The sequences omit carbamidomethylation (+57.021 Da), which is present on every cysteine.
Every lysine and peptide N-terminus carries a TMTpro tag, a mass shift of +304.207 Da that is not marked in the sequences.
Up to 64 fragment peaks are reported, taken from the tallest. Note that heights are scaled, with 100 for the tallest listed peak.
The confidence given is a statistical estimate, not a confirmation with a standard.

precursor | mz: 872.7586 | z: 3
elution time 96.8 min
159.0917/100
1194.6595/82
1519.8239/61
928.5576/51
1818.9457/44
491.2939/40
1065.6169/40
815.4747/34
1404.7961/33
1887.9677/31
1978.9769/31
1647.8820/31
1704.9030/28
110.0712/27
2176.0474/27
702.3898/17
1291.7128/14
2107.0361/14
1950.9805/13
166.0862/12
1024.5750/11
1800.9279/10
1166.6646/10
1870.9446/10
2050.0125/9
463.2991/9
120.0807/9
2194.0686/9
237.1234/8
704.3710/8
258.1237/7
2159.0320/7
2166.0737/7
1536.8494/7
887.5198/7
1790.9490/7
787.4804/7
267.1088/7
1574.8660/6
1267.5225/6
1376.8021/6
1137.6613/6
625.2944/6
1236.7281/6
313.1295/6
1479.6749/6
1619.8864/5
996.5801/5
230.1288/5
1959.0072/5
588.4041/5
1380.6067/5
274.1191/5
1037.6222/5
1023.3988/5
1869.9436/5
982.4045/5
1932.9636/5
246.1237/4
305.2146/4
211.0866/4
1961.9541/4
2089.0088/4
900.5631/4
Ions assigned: 110.0712: imm H, 120.0807: imm F, 159.0917: imm W, 166.0862: y1, 230.1288: internal WA-CO, 237.1234: y2, 246.1237: internal SW-CO, 258.1237: internal WA, 267.1088: internal HE, 274.1191: internal SW, 305.2146: cleaved tag, 463.2991: a1, 491.2939: b1, 625.2944: internal PLDQGN, 702.3898: b3, 704.3710: internal PNLIHE, 787.4804: a4, 815.4747: b4, 900.5631: a5, 928.5576: b5, 1037.6222: a6, 1065.6169: b6, 1166.6646: a7, 1194.6595: b7, 1291.7128: b8, 1376.8021: a9, 1404.7961: b9, 1519.8239: b10, 1619.8864: a11, 1647.8820: b11, 1704.9030: b12, 1790.9490: a13, 1800.9279: b13-H2O, 1818.9457: b13, 1950.9805: a14, 1961.9541: b14-NH3, 1978.9769: b14, 2050.0125: b15, 2089.0088: b16-H2O, 2107.0361: b16, 2166.0737: a17, 2176.0474: b17-H2O, 2194.0686: b17
Peptide candidates:
* WPNLIHEPLDQGNCAGSWAF (high, 99%)
Monoisotopic mass: 2615.2552 Da | Explained intensity: 85% | Bond coverage: 18 of 19 | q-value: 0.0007 | Cleavage: one end was not made by the enzyme | Order not fixed by the main ion series: P2-N3

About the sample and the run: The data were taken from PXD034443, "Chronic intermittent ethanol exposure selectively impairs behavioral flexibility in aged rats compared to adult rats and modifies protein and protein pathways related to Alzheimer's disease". The biological source of the sample is Rattus norvegicus. Recorded for this sample: material: hippocampus; time: aged (70 weeks old at start); tmt mix: ethanol gavage and water gavage rats; fraction: 6. Cleaved with trypsin. Which instrument? Q Exactive HF.